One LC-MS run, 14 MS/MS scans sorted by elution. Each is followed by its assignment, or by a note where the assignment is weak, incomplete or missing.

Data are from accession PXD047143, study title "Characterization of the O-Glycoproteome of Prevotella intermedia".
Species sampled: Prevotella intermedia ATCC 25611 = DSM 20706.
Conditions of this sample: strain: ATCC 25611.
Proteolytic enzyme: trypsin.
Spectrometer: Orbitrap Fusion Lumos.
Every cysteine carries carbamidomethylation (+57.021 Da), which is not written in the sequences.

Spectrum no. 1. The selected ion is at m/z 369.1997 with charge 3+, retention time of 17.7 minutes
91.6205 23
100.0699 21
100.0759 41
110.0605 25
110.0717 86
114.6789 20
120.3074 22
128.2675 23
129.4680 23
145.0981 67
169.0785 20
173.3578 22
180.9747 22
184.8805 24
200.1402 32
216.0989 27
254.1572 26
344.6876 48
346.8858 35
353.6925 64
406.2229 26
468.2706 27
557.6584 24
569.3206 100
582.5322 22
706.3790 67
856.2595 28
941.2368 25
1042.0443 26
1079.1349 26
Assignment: ATNIHTVHGR 0.90
Peak assignments: 569.3206 (y5); 110.0717 (imm H); 706.3790 (y6); 145.0981 (a2); 353.6925 (y6^2); 344.6876 (y6-H2O^2); 468.2706 (y4); 216.0989 (internal TN)

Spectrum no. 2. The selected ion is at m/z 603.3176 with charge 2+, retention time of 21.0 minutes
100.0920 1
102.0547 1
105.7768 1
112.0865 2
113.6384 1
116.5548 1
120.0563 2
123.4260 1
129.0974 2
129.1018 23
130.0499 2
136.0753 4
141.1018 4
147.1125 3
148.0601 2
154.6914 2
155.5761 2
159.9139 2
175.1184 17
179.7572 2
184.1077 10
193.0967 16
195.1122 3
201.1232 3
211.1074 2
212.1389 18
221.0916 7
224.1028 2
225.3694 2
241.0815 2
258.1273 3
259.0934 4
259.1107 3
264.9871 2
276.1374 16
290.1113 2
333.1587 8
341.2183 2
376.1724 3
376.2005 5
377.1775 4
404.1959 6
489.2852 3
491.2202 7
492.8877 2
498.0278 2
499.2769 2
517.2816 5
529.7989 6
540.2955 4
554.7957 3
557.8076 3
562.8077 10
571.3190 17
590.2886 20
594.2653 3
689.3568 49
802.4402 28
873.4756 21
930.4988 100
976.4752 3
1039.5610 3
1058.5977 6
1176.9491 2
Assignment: M[Oxidation]KGAIVVNSDR 0.99
Peak assignments: 930.4988 (y9); 689.3568 (y6); 802.4402 (y7); 873.4756 (y8); 590.2886 (y5); 212.1389 (b2-CH4SO); 571.3190 (p-CH4SO^2); 175.1184 (y1); 276.1374 (b2); 333.1587 (b3); 491.2202 (y4); 529.7989 (y10^2); 404.1959 (b4); 1058.5977 (y10); 517.2816 (b5); 376.2005 (a4); 377.1775 (y3); 489.2852 (a5); 259.1107 (b2-NH3); 258.1273 (b2-H2O); 341.2183 (internal GAIV); 112.0865 (imm R-NH3)

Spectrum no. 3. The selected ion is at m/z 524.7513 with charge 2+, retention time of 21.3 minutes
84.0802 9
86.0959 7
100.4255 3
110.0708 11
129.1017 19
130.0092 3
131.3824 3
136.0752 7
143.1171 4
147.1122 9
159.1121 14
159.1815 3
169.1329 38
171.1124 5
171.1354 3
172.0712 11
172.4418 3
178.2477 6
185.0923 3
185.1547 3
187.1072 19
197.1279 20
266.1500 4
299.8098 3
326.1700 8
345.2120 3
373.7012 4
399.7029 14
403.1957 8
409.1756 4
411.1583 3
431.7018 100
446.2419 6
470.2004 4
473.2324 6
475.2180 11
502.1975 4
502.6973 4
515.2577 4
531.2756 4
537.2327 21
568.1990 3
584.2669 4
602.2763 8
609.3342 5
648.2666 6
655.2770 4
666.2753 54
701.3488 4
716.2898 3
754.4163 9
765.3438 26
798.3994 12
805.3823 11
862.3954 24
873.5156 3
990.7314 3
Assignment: VSPVEGAM[Oxidation]DK 0.99
Peak assignments: 431.7018 (y8^2); 666.2753 (y6); 169.1329 (internal PV-CO); 765.3438 (y7); 862.3954 (y8); 537.2327 (y5); 197.1279 (internal PV); 187.1072 (b2); 129.1017 (y1-H2O); 159.1121 (a2); 399.7029 (y8-CH4SO^2); 798.3994 (y8-CH4SO); 475.2180 (y9^2); 84.0802 (imm K-NH3); 147.1122 (y1); 602.2763 (y6-CH4SO); 326.1700 (internal PVE); 648.2666 (y6-H2O); 473.2324 (y5-CH4SO); 701.3488 (y7-CH4SO); 266.1500 (b3-H2O); 409.1756 (y3); 185.0923 (internal SP)

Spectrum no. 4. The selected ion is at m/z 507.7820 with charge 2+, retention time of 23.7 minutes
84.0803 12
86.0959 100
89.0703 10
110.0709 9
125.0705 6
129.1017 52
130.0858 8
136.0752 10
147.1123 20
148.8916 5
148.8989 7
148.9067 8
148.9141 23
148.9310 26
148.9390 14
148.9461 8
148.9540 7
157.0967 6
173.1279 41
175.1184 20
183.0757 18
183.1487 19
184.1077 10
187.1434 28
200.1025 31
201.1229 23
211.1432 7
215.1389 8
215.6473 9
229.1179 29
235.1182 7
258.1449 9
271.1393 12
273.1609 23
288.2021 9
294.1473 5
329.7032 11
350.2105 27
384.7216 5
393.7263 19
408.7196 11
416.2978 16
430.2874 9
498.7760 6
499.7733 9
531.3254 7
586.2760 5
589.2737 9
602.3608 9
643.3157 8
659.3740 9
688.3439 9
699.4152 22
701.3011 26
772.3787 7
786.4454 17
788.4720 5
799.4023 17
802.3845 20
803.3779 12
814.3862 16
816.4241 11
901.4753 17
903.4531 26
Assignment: IDSPADLRK 0.99
Peak assignments: 86.0959 (imm L/I); 129.1017 (y1-H2O); 229.1179 (b2); 350.2105 (y6^2); 201.1229 (a2); 699.4152 (y6); 147.1123 (y1); 393.7263 (y7^2); 786.4454 (y7); 901.4753 (y8); 416.2978 (y3); 84.0803 (imm K-NH3); 602.3608 (y5); 130.0858 (y1-NH3); 531.3254 (y4); 498.7760 (p-H2O^2); 384.7216 (y7-H2O^2)

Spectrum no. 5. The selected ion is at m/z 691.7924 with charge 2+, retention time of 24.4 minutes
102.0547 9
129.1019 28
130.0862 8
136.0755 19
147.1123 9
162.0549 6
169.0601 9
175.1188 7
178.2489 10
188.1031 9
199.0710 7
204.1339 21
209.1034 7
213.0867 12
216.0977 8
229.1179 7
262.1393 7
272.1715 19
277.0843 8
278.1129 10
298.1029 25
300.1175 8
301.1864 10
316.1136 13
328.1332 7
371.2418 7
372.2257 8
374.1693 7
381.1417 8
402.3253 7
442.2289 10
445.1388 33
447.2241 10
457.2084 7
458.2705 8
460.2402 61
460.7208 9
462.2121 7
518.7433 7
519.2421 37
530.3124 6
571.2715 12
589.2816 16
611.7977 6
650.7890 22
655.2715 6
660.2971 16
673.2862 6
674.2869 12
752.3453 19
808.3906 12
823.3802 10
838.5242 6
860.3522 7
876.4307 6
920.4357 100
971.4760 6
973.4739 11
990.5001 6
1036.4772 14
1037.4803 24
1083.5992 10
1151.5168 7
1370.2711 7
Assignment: EGEM[Oxidation]PAYEPTDK 0.99
Peak assignments: 920.4357 (y8); 460.2402 (y4); 445.1388 (b4-H2O); 129.1019 (y1-H2O); 298.1029 (b3-H2O); 136.0755 (imm Y); 752.3453 (y6); 589.2816 (y5); 316.1136 (b3); 571.2715 (y5-H2O); 442.2289 (y4-H2O); 823.3802 (y7); 460.7208 (y8^2); 102.0547 (a1); 147.1123 (y1); 169.0601 (b2-H2O); 277.0843 (internal EM[Oxidation]); 130.0862 (y1-NH3); 262.1393 (y2)

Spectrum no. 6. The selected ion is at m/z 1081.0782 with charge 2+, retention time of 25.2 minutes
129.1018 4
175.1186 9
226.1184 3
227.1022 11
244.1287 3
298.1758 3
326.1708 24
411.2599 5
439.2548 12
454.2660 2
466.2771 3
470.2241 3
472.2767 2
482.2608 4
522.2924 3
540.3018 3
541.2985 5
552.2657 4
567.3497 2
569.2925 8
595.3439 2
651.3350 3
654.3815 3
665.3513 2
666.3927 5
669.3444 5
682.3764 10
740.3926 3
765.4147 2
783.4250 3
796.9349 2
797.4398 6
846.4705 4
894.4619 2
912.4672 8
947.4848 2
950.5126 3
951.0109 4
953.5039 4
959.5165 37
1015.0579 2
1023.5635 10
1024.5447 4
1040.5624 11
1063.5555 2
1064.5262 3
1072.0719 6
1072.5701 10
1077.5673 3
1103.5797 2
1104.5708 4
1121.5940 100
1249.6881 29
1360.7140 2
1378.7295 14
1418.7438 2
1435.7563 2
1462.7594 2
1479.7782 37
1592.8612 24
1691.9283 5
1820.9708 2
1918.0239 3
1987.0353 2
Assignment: [Gln->pyro-Glu]-QKTEVKPVKDYPIDAVYGK 0.60; or another sequence or form 0.40
Peak assignments: 1592.8612 (y14); 1378.7295 (b12-H2O); 1072.5701 (p-NH3^2); 569.2925 (b5); 1072.0719 (p-H2O^2); 1691.9283 (y15); 541.2985 (a5); 129.1018 (y1-H2O); 846.4705 (y15^2); 552.2657 (b5-NH3); 470.2241 (b4); 1820.9708 (y16); 796.9349 (y14^2); 765.4147 (y7)

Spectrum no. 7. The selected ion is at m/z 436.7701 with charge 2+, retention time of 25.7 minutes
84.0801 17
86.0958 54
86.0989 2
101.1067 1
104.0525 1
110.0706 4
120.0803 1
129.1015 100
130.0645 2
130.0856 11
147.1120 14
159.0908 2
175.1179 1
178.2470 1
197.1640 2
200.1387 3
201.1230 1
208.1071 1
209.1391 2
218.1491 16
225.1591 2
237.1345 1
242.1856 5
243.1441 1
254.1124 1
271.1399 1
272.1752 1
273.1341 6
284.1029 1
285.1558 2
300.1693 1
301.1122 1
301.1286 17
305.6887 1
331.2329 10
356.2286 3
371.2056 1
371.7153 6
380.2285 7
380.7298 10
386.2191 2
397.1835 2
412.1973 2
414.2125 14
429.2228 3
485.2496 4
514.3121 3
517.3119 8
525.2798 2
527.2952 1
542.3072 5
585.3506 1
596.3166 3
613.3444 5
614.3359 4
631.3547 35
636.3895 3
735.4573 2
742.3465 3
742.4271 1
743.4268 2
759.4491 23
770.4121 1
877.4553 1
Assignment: IKNWLAK 0.99
Peak assignments: 129.1015 (y1-H2O); 86.0958 (imm L/I); 631.3547 (y5); 759.4491 (y6); 84.0801 (imm K-NH3); 301.1286 (internal NW); 218.1491 (y2); 414.2125 (internal NWL); 147.1120 (y1); 130.0856 (y1-NH3); 331.2329 (y3); 517.3119 (y4); 380.2285 (y6^2); 371.7153 (y6-NH3^2); 273.1341 (internal NW-CO); 242.1856 (b2); 542.3072 (b4); 485.2496 (internal NWLA); 514.3121 (a4); 429.2228 (internal KNW); 356.2286 (b3); 200.1387 (y2-H2O); 159.0908 (imm W); 525.2798 (b4-NH3); 225.1591 (b2-NH3); 101.1067 (imm K); 272.1752 (internal WL-CO); 300.1693 (internal WL); 742.4271 (y6-NH3); 243.1441 (internal KN); 371.2056 (internal WLA); 201.1230 (y2-NH3)

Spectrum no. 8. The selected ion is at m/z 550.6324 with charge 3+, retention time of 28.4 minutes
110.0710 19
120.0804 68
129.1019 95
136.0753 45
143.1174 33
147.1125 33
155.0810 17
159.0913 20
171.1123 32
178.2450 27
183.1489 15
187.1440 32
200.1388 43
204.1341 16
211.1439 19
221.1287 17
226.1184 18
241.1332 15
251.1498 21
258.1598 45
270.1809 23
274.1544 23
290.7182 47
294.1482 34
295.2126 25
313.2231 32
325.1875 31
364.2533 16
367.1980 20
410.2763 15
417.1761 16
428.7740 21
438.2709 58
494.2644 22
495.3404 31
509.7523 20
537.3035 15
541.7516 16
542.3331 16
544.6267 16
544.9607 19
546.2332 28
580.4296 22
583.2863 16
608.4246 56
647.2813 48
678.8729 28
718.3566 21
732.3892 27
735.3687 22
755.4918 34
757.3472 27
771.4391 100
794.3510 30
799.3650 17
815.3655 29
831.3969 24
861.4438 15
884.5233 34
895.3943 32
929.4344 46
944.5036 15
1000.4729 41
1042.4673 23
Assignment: KRPLIFTFTHDM[Oxidation]K 0.99
Peak assignments: 129.1019 (y1-H2O); 120.0804 (imm F); 608.4246 (b5); 647.2813 (y5); 294.1482 (y2); 755.4918 (b6); 147.1125 (y1); 895.3943 (y7); 495.3404 (b4); 794.3510 (y6); 546.2332 (y4); 678.8729 (b11^2); 831.3969 (y7-CH4SO); 1042.4673 (y8); 580.4296 (a5); 428.7740 (b7^2); 544.9607 (p-NH3^3); 110.0710 (imm H); 544.6267 (p-H2O^3); 583.2863 (y5-CH4SO)

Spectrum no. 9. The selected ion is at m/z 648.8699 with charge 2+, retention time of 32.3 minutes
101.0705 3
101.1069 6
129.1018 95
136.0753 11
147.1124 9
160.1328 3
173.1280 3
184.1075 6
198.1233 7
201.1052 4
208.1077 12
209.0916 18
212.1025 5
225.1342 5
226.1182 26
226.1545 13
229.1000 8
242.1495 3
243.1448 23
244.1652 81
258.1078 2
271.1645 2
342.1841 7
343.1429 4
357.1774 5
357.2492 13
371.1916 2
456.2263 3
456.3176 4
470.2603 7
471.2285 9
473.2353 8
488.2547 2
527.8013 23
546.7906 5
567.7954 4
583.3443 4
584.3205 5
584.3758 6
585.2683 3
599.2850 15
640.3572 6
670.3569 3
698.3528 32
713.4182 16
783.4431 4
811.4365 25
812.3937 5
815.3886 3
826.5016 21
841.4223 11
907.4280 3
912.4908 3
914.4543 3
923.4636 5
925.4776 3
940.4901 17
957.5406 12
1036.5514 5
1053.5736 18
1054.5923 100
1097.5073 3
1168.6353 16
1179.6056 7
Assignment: KNPMIEQVLPK 0.99
Peak assignments: 1054.5923 (y9); 129.1018 (y1-H2O); 244.1652 (y2); 698.3528 (internal PMIEQV); 226.1182 (b2-NH3); 243.1448 (b2); 527.8013 (y9^2); 826.5016 (y7); 1053.5736 (b9); 940.4901 (b8); 713.4182 (y6); 1168.6353 (y10); 599.2850 (internal PMIEQ); 357.2492 (y3); 226.1545 (y2-H2O); 957.5406 (y8); 841.4223 (b7); 147.1124 (y1); 471.2285 (internal PMIE); 229.1000 (internal PM); 470.2603 (internal IEQV); 342.1841 (internal PMI); 584.3758 (y5); 101.1069 (a1); 640.3572 (p-NH3^2); 184.1075 (internal NP-CO); 923.4636 (b8-NH3); 584.3205 (b5); 357.1774 (internal EQV); 225.1342 (b2-H2O); 1036.5514 (b9-NH3); 212.1025 (internal NP); 343.1429 (internal NPM); 456.3176 (y4); 201.1052 (internal PM-CO); 101.0705 (imm Q); 456.2263 (internal NPMI); 912.4908 (a8); 258.1078 (internal EQ); 371.1916 (internal IEQ)

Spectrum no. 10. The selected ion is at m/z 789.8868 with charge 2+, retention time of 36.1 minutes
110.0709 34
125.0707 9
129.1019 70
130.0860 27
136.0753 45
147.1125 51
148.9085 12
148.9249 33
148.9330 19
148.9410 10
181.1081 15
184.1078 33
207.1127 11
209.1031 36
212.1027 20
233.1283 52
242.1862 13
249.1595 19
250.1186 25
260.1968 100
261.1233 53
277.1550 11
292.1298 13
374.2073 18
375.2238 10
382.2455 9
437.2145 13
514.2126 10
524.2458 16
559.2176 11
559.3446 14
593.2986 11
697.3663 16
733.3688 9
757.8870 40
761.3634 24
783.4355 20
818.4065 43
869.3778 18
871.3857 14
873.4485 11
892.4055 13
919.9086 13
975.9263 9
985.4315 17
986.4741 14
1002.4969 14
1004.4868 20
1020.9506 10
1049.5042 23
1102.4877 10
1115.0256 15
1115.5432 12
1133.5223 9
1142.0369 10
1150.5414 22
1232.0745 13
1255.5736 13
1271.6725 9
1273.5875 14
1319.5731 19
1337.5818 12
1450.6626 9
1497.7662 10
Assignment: KLGM[Oxidation]EWPQMSDLK 0.99
Peak assignments: 260.1968 (y2); 129.1019 (y1-H2O); 147.1125 (y1); 818.4065 (y7); 757.8870 (p-CH4SO^2); 130.0860 (y1-NH3); 761.3634 (b6); 1004.4868 (y8); 1319.5731 (b11); 697.3663 (b6-CH4SO); 1273.5875 (y11-CH4SO); 986.4741 (b8); 242.1862 (b2); 1255.5736 (b11-CH4SO); 1337.5818 (y11); 559.2176 (internal PQMSD); 593.2986 (y5); 375.2238 (y3); 1133.5223 (y9); 733.3688 (a6); 382.2455 (b4-CH4SO); 1450.6626 (y12)

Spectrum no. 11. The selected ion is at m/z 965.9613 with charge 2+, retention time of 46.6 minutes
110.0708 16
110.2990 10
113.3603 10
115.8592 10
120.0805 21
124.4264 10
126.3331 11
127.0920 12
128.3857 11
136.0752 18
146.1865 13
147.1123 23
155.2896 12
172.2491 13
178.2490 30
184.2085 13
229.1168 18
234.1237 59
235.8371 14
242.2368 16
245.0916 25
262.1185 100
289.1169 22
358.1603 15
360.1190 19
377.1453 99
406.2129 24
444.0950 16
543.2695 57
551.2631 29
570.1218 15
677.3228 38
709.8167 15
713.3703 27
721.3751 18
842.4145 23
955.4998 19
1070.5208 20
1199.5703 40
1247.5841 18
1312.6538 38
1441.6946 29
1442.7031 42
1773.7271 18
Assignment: NFDIEIEDIEGLHQMK 0.99
Peak assignments: 262.1185 (b2); 377.1453 (b3); 234.1237 (a2); 543.2695 (y4); 1442.7031 (y12 13C); 1199.5703 (y10); 1312.6538 (y11); 1441.6946 (y12); 713.3703 (y6); 245.0916 (b2-NH3); 406.2129 (y3); 147.1123 (y1); 842.4145 (y7); 120.0805 (imm F); 1070.5208 (y9); 360.1190 (b3-NH3); 955.4998 (y8); 229.1168 (internal DI); 110.0708 (imm H); 358.1603 (internal DIE)

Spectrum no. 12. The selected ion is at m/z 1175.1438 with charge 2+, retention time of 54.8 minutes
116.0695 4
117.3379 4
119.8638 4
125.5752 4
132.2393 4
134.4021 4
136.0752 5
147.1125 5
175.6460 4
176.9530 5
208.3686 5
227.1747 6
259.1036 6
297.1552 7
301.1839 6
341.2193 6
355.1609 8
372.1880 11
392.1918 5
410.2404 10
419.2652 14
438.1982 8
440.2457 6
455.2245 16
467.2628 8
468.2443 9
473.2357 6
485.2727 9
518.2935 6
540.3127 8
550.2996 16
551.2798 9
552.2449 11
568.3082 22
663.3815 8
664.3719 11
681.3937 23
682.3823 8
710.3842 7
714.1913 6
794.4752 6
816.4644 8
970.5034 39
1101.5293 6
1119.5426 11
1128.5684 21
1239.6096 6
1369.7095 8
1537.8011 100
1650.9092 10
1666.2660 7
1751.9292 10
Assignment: IINSGLTIPVLQGTPYYQPFK 0.90
Peak assignments: 1537.8011 (y13); 681.3937 (b7-H2O); 372.1880 (internal INSG); 552.2449 (internal PYYQ); 1751.9292 (y15); 410.2404 (b4-H2O); 468.2443 (b5-NH3); 485.2727 (b5); 467.2628 (b5-H2O); 682.3823 (b7-NH3); 341.2193 (b3); 794.4752 (b8-H2O); 259.1036 (internal NSG); 227.1747 (b2); 136.0752 (imm Y); 147.1125 (y1)

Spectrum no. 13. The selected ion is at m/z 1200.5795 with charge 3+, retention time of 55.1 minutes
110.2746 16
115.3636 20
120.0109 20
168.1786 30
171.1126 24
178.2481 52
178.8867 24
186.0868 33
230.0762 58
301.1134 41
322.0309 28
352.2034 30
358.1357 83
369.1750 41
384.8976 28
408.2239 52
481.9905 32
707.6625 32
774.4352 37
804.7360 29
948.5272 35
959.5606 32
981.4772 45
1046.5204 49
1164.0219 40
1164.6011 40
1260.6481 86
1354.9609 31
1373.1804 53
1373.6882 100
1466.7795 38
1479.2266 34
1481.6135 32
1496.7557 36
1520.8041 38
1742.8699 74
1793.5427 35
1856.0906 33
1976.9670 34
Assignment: NDAGIATPDPGAMELVAAYNYSTLTDKNANIFGGK 0.90
Peak assignments: 1373.6882 (y26^2 13C); 358.1357 (b4); 1742.8699 (y16); 230.0762 (b2); 1373.1804 (y26^2); 408.2239 (y4); 1046.5204 (y10-NH3); 301.1134 (b3); 1164.6011 (y11); 948.5272 (y9); 1976.9670 (y18); 1479.2266 (y28^2); 186.0868 (internal NA); 171.1126 (internal GI)

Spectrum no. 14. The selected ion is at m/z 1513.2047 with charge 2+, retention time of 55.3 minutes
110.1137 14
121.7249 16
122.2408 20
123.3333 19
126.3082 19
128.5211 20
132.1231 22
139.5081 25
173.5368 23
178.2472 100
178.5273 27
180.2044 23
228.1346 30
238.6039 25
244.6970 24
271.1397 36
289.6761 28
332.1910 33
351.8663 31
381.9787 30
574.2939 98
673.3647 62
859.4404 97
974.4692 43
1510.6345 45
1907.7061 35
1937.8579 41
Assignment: ATELGVNIGFSPITDDEYEDWVNQQGK 0.60; or another sequence or form 0.40
Peak assignments: 574.2939 (y5); 859.4404 (y7); 673.3647 (y6); 1510.6345 (y12); 974.4692 (y8); 271.1397 (internal GVN); 332.1910 (y3)